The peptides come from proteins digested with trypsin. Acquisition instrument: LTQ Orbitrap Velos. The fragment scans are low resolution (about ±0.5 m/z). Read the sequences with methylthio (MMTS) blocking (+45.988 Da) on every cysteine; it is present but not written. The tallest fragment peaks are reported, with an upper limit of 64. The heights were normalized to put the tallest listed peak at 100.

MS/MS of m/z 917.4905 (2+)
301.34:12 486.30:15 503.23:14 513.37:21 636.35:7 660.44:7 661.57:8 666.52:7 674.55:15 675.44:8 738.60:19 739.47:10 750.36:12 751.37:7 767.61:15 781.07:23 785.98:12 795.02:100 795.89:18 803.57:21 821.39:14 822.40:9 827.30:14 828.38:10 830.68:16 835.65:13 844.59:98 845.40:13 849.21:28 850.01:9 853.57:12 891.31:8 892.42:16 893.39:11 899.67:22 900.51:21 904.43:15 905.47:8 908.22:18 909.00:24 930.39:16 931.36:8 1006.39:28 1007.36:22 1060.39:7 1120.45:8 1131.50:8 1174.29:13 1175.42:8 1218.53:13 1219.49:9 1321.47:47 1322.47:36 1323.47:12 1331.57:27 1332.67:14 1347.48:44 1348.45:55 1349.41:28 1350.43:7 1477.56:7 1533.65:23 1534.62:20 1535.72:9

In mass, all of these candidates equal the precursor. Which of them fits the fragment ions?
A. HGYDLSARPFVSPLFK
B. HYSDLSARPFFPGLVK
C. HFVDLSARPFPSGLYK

Choice B (HYSDLSARPFFPGLVK). Matches (b and y ions) = 4 for A, 20 for B and 3 for C.

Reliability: 99%
Fragment matches:
- b4+, 503.23
- y5+, 513.37
- y6+, 660.44
- y12++, 666.52
- y14++, 767.61
- b14++, 795.02
- b15++, 844.59
- y8+, 904.43
- y8+ isotope, 905.47
- precursor-H2O++, 908.22
- b8+, 930.39
- b8+ isotope, 931.36
- y9+, 1060.39
- y10+, 1131.50
- b10+, 1174.29
- b10+ isotope, 1175.42
- y11+, 1218.53
- y11+ isotope, 1219.49
- b11+, 1321.47
- b11+ isotope, 1322.47
- y12+, 1331.57
- y12+ isotope, 1332.67
- y14+, 1533.65
- y14+ isotope, 1534.62